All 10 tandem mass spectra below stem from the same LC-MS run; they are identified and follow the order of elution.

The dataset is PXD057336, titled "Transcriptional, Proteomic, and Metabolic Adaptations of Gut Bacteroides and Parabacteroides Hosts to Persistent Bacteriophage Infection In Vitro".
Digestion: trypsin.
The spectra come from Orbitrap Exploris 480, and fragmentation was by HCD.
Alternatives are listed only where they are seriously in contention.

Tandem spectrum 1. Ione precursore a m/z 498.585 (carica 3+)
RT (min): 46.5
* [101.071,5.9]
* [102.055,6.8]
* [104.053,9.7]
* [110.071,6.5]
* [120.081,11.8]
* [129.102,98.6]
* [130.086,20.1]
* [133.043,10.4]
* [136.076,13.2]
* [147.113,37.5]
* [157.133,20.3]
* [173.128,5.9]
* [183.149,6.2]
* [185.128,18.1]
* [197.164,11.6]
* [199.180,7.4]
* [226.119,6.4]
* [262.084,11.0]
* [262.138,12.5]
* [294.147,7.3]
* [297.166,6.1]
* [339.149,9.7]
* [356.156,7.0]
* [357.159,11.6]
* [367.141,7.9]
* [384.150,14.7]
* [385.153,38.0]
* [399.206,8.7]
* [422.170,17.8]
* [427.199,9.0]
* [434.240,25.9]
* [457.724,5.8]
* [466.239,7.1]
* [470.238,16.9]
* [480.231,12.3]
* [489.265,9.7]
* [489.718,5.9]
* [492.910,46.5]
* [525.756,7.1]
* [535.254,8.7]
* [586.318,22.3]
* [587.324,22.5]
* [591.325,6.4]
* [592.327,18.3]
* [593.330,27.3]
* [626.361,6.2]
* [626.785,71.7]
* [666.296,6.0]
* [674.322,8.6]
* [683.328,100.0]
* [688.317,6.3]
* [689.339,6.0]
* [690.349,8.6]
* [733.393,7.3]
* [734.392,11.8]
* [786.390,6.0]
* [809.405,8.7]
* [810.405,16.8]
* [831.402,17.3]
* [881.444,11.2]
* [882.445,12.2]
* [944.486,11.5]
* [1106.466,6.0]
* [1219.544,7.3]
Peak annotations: 147.113 = y1 +K, 262.138 = y2 +D, 422.170 = y3 +C(+57.02), 535.254 = y4 +I, 666.296 = y5 +M, 525.756 = y8²⁺ +RDL, 626.785 = y10²⁺ +SD, 683.328 = y11²⁺ +L, 674.322 = b11²⁺, 129.102 = y1-H2O, 130.086 = y1-NH3, 492.910 = precursor-NH3³⁺, 104.053 = imm M, 133.043 = imm C(cam)
Best candidate: KLSDRDLMIC(+57.02)DK (99%)
PTMs: carbamidomethylation on C10 | Theoretical neutral mass: 1492.7378 Da

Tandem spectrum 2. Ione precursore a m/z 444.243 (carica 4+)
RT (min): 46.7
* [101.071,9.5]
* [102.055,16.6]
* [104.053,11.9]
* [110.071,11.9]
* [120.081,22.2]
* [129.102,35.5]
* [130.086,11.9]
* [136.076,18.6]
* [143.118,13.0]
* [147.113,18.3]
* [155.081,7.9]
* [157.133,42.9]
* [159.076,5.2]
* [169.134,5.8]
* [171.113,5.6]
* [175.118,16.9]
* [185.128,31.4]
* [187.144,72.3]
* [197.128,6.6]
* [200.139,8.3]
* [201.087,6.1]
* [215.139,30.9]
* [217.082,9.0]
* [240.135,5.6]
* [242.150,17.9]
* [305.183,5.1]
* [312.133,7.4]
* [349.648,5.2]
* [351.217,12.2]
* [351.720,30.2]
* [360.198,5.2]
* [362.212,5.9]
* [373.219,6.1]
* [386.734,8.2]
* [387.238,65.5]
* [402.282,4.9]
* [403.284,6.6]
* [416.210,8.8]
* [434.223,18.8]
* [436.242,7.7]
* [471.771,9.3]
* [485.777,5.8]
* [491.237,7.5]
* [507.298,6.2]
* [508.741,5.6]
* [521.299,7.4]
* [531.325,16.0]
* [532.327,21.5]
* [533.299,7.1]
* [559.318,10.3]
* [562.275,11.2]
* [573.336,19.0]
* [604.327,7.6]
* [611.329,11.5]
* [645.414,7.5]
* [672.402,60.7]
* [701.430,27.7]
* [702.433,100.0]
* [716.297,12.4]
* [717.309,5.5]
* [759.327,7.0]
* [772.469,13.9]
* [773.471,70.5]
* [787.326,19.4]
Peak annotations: 147.113 = y1 +K, 305.183 = y3 +SA, 434.223 = y4 +E, 533.299 = y5 +V, 604.327 = y6 +A, 436.242 = b7²⁺, 485.777 = b8²⁺ +V, 521.299 = b9²⁺ +A, 129.102 = y1-H2O, 130.086 = y1-NH3, 200.139 = y2-H2O, 416.210 = y4-H2O, 102.055 = imm E, 120.081 = imm F
Best candidate: RFENKPVVAEAVESAK (90%)
PTMs: none | Theoretical neutral mass: 1772.9421 Da

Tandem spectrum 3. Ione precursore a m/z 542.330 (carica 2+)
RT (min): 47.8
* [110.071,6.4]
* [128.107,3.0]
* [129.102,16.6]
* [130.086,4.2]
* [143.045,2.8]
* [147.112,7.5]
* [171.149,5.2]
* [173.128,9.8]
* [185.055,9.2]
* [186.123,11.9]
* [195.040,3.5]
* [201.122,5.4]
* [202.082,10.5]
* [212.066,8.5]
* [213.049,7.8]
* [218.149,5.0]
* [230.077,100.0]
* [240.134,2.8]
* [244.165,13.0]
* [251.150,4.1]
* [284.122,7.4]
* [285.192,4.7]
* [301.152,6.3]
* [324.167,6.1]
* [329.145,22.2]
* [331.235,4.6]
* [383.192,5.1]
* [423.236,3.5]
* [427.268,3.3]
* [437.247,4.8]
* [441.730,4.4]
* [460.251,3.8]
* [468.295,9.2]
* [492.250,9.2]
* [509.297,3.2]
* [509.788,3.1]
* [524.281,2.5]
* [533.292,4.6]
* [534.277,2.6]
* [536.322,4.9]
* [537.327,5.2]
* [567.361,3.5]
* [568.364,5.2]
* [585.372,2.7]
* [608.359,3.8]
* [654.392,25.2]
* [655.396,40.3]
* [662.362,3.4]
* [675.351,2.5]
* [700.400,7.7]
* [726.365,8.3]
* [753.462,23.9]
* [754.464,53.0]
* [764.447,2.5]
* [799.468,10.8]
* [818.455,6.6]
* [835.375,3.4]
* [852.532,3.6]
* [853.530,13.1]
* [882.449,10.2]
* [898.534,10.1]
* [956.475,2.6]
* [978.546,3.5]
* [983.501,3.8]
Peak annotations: 585.372 = y5, 700.400 = y6 +D, 799.468 = y7 +V, 898.534 = y8 +V, 186.123 = b2 +GK, 285.192 = b3 +V, 468.295 = y4-H2O, 567.361 = y5-H2O
Best candidate: GKVVDVLTPR (90%)
PTMs: none | Theoretical neutral mass: 1082.6448 Da
Probably mixed in: DNVVSVHLAK [z=2] - 147.112 = y1, 218.149 = y2, 230.077 = b2, 329.145 = b3, 331.235 = y3, 654.392 = y6, 753.462 = y7, 852.532 = y8

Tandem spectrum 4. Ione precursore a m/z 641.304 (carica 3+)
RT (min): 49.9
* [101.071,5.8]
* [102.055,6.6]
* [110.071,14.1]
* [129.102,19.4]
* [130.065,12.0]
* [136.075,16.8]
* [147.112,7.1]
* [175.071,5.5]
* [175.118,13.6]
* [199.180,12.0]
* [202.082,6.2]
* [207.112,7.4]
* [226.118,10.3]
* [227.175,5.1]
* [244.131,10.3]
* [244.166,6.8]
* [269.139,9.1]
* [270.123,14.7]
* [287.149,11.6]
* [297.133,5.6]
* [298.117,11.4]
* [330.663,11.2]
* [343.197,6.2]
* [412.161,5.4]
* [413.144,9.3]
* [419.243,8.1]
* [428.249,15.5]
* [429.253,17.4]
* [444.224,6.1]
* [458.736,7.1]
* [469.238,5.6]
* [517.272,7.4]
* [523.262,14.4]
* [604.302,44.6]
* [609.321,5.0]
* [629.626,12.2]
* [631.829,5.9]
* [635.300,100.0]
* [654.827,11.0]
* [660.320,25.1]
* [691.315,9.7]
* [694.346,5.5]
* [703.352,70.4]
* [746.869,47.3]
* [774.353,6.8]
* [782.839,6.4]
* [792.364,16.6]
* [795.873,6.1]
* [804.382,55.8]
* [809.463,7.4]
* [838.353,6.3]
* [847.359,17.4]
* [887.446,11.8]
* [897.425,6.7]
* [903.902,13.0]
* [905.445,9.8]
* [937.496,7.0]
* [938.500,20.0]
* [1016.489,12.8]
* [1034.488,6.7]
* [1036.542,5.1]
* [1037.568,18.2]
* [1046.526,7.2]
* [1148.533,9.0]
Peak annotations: 175.118 = y1 +R, 419.243 = y3 +IM, 458.736 = y7²⁺, 604.302 = y10²⁺ +PGH, 654.827 = y11²⁺ +T, 703.352 = y12²⁺ +P, 746.869 = y13²⁺ +S, 804.382 = y14²⁺ +D, 897.425 = y15²⁺ +W, 694.346 = y12-H2O²⁺, 795.873 = y14-NH3²⁺, 297.133 = b2-H2O, 298.117 = b2-NH3, 412.161 = b3-H2O, 413.144 = b3-NH3, 101.071 = a1, 287.149 = a2, 635.300 = precursor-H2O³⁺, 102.055 = imm E, 110.071 = imm H
Best candidate: QWDSPTPGHPERDIMR (99%)
PTMs: none | Theoretical neutral mass: 1920.8901 Da
Probably mixed in: RGFSNETIENIHNAYR [z=3] - 523.262 = y4, 660.320 = y5, 691.315 = b6, 792.364 = b7, 887.446 = y7, 905.445 = b8, 1016.489 = y8, 1034.488 = b9, 1148.533 = b10

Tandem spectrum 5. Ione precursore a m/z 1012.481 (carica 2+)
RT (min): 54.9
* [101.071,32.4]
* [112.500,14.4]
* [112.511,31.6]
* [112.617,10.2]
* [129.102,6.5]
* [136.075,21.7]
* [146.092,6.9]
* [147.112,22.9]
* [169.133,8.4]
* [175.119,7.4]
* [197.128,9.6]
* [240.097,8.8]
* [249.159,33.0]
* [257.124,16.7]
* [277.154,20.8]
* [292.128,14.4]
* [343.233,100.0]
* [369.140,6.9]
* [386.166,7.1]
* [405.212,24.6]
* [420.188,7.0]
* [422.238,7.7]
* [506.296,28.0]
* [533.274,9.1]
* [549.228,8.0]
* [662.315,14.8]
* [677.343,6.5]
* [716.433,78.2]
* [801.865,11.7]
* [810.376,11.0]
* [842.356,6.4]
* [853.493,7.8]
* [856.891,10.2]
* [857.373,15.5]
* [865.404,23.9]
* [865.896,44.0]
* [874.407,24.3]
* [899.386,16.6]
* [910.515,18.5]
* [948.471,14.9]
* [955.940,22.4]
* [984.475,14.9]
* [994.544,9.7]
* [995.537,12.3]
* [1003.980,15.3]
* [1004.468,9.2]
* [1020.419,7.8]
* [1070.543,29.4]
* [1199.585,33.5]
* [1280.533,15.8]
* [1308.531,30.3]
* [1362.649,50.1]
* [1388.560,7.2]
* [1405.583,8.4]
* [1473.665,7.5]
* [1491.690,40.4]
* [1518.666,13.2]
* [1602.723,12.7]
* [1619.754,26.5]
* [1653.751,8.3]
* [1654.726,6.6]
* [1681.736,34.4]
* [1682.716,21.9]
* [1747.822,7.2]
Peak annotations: 147.112 = y1 +K, 343.233 = y3 +PV, 506.296 = y4 +Y, 716.433 = y6 +PL, 853.493 = y7 +H, 910.515 = y8 +G, 1070.543 = y9 +C(+57.02), 1199.585 = y10 +E, 1362.649 = y11 +Y, 1491.690 = y12 +E, 1619.754 = y13 +Q, 810.376 = y13²⁺, 1747.822 = y14 +Q, 874.407 = y14²⁺, 955.940 = y15²⁺ +Y, 277.154 = b2 +IY, 405.212 = b3 +Q, 533.274 = b4 +Q, 662.315 = b5 +E, 1308.531 = b10, 1405.583 = b11 +P, 1518.666 = b12 +L, 1681.736 = b13 +Y, 129.102 = y1-H2O, 1602.723 = y13-NH3, 801.865 = y13-NH3²⁺, 865.404 = y14-H2O²⁺, 865.896 = y14-NH3²⁺, 1388.560 = b11-NH3, 249.159 = a2, 1280.533 = a10, 169.133 = internal PV-CO, 197.128 = internal PV, 257.124 = internal QQ, 292.128 = internal YQ, 386.166 = internal QQE, 420.188 = internal YQQ, 549.228 = internal YQQE, 101.071 = imm Q, 136.075 = imm Y
Best candidate: IYQQEYEC(+57.02)GHPLYPVK (99%)
PTMs: carbamidomethylation on C8 | Theoretical neutral mass: 2022.9509 Da

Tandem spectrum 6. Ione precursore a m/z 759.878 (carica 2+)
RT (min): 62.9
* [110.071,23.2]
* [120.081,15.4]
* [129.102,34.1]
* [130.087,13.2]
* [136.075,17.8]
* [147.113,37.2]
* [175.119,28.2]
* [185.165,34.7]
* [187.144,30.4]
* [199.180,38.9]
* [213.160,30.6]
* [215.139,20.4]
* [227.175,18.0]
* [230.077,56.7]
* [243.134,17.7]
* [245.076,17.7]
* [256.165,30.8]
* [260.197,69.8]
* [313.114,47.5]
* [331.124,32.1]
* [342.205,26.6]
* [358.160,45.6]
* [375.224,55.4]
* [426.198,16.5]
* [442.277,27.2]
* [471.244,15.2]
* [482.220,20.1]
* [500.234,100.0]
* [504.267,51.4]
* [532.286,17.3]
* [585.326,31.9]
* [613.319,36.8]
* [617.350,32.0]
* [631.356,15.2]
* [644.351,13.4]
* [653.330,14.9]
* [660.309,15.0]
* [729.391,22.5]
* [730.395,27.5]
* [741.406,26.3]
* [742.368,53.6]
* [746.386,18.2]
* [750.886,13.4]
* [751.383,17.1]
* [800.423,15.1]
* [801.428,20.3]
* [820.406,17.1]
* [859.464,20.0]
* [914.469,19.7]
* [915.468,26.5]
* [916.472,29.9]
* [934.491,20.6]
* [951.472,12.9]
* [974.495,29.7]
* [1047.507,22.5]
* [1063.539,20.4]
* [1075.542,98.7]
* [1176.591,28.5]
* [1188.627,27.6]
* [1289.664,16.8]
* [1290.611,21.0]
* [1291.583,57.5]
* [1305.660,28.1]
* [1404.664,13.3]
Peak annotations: 147.113 = y1 +K, 532.286 = y4 +HTF, 631.356 = y5 +V, 746.386 = y6 +D, 859.464 = y7 +L, 974.495 = y8 +D, 1075.542 = y9 +T, 1188.627 = y10 +I, 1289.664 = y11 +T, 230.077 = b2 +ND, 331.124 = b3 +T, 129.102 = y1-H2O, 130.087 = y1-NH3, 313.114 = b3-H2O, 426.198 = b4-H2O, 110.071 = imm H, 120.081 = imm F
Best candidate: NDTITDLDVHTFK (99%)
PTMs: none | Theoretical neutral mass: 1517.7362 Da
Probably mixed in: ILDEMNASAEPVRA [z=2] - 227.175 = b2, 442.277 = y4, 471.244 = b4, 729.391 = y7, 800.423 = y8, 914.469 = y9

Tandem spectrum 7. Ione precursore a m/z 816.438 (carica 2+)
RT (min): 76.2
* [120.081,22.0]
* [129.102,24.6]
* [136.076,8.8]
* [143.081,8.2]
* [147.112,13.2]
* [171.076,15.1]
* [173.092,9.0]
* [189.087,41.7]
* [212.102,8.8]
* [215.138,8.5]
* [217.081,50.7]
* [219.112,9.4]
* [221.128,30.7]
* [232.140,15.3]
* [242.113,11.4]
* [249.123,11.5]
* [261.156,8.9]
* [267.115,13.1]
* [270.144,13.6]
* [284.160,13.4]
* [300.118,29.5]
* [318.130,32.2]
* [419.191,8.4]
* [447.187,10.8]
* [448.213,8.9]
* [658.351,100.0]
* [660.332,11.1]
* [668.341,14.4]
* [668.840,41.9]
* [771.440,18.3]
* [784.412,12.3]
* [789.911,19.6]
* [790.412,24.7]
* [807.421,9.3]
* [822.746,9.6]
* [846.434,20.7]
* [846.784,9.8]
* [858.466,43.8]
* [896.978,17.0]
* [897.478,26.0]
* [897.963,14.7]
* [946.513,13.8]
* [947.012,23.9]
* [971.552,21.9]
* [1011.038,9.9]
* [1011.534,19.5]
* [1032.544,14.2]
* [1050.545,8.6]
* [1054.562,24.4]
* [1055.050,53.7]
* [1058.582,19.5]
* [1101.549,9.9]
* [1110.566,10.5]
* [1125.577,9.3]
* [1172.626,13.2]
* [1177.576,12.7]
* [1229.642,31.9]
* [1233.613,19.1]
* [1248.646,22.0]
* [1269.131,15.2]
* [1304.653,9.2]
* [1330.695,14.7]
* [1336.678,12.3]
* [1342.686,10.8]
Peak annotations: 232.140 = y2 +GR, 448.213 = y4 +TD, 658.351 = y6 +PI, 771.440 = y7 +I, 858.466 = y8 +S, 971.552 = y9 +L, 1058.582 = y10 +S, 1172.626 = y11 +N, 1229.642 = y12 +G, 1330.695 = y13 +T, 189.087 = b2 +ST, 171.076 = b2-H2O, 284.160 = b3-H2O, 807.421 = precursor-H2O²⁺
Best candidate: STLTGNSLSIPITDGR (90%)
PTMs: none | Theoretical neutral mass: 1630.8526 Da

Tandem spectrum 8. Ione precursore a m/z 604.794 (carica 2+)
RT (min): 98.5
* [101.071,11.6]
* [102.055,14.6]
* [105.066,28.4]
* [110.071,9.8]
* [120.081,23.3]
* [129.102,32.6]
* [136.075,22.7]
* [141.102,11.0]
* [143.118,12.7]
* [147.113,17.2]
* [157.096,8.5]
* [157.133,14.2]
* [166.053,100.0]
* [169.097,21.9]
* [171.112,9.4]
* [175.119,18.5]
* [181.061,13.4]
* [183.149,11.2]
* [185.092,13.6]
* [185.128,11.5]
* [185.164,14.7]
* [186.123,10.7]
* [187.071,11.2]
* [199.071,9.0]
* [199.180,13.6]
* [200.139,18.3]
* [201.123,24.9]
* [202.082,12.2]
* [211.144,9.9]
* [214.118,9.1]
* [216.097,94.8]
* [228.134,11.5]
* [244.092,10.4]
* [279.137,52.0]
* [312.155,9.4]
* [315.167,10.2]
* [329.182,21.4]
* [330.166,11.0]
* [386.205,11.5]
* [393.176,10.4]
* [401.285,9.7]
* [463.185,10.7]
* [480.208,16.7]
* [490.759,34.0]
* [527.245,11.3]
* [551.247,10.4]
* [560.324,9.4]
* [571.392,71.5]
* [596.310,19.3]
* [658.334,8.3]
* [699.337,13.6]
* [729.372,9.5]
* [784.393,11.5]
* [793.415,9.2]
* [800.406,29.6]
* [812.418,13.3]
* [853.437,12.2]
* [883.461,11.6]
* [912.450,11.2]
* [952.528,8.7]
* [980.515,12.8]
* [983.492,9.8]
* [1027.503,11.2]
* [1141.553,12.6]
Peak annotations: 166.053 = y1 +M(+15.99), 279.137 = y2 +L, 393.176 = y3 +N, 480.208 = y4 +S, 551.247 = y5 +A, 216.097 = b2 +SQ, 329.182 = b3 +L, 658.334 = b6 +SEL, 729.372 = b7 +A, 463.185 = y4-NH3, 199.071 = b2-NH3, 312.155 = b3-NH3, 527.245 = b5-H2O, 912.450 = b9-H2O, 315.167 = internal SNL, 330.166 = internal LSE, 386.205 = internal LASN, 101.071 = imm Q, 102.055 = imm E
Best candidate: SQLSELASNLM(+15.99) (99%)
PTMs: oxidation on M11 | Theoretical neutral mass: 1207.5755 Da

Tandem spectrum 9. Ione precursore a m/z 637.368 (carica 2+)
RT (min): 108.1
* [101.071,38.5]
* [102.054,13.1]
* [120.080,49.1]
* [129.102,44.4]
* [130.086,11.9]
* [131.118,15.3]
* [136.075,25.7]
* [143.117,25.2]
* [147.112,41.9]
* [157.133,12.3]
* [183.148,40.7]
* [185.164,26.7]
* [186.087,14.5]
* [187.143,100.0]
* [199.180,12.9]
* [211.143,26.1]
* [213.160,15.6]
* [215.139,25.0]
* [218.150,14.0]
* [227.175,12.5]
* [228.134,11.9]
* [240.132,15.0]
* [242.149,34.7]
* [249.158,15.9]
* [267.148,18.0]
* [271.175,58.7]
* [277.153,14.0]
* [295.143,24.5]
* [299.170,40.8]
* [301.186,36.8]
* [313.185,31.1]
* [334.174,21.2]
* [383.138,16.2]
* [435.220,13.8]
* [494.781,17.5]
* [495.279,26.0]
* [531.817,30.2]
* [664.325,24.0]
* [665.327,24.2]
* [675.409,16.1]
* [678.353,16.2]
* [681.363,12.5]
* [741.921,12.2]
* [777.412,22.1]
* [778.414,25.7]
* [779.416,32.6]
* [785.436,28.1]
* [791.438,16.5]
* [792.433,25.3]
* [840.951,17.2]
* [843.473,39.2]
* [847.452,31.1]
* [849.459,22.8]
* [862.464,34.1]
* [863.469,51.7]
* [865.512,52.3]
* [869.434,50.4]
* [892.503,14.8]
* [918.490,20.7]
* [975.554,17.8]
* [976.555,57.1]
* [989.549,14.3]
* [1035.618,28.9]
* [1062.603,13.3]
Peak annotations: 147.112 = y1 +K, 218.150 = y2 +A, 678.353 = y6, 791.438 = y7 +I, 862.464 = y8 +A, 975.554 = y9 +I, 186.087 = b3 +AGG, 299.170 = b4 +I, 129.102 = y1-H2O, 130.086 = y1-NH3, 101.071 = a2, 271.175 = a4, 102.054 = imm E
Best candidate: AGGIIAIMSELAK (90%)
PTMs: none | Theoretical neutral mass: 1272.7112 Da

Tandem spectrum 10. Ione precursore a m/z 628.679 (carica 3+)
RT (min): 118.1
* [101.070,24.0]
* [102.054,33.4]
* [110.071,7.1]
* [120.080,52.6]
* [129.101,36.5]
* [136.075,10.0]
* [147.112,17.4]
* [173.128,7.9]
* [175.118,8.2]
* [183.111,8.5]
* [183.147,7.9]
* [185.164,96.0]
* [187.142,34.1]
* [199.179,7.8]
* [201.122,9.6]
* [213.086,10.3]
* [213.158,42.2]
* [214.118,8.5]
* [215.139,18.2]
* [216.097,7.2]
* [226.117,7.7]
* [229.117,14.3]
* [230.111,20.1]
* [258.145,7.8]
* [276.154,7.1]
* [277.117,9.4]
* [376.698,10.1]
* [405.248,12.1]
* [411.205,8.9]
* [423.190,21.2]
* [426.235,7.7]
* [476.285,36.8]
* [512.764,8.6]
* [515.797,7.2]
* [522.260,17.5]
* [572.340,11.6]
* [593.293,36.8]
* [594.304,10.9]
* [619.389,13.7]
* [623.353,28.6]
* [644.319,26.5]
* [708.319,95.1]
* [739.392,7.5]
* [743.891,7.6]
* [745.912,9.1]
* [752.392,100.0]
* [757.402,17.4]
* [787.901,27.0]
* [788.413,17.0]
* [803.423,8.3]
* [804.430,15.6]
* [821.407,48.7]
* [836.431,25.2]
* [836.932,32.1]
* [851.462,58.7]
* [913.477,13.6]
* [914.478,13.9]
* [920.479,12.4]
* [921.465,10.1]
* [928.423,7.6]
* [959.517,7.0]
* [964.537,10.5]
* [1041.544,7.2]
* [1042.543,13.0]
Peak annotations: 147.112 = y1 +K, 276.154 = y2 +E, 423.190 = y3 +M(+15.99), 522.260 = y4 +V, 593.293 = y5 +A, 708.319 = y6 +D, 821.407 = y7 +L, 411.205 = y7²⁺, 920.479 = y8 +V, 739.392 = y13²⁺, 787.901 = y14²⁺ +P, 836.431 = y15²⁺ +P, 213.158 = b2 +LV, 964.537 = b9, 129.101 = y1-H2O, 258.145 = y2-H2O, 644.319 = y6-CH4SO, 757.402 = y7-CH4SO, 804.430 = y15-CH4SO²⁺, 185.164 = a2, 405.248 = internal PPPL, 476.285 = internal PPPLA, 623.353 = internal PPPLAF, 102.054 = imm E, 120.080 = imm F, 836.932 = y15²⁺ isotope
Best candidate: LVPPPLAFEVLDAVM(+15.99)EK (99%)
PTMs: oxidation on M15 | Theoretical neutral mass: 1883.0114 Da